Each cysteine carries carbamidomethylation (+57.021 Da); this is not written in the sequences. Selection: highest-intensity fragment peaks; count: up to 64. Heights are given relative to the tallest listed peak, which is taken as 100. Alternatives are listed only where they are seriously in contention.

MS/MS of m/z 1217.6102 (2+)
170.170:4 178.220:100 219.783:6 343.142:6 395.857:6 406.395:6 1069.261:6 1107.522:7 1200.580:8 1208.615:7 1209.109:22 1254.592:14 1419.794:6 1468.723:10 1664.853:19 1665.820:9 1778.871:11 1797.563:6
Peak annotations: 1107.522: y9, 1254.592: y10 +F, 1468.723: y12 +TI, 1664.853: y14 +PV, 1778.871: y15 +N, 1208.615: p-H2O++
Top hit: QVEGK(+114.04)NPVTIFSLATNEMWR (probable)
Mods: a diglycine remnant of ubiquitin on K5 | Share of listed intensity explained: 27% | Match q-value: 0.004 | Protein match: Single-stranded DNA-binding protein, mitochondrial (SSBP1, Q04837) | Protein positions: 47-66 | Species: Homo sapiens

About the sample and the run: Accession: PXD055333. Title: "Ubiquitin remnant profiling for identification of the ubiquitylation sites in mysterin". The sample is from Homo sapiens. The sample: strain: HEK293T; material: cells; genotype: mysterin RING finger mutant (H4014N) overexpression; extract: K-ε-GG ubiquitin remnant peptide enrichment. Proteolysis was carried out with trypsin. Spectra were recorded on Orbitrap Fusion Lumos using HCD fragmentation.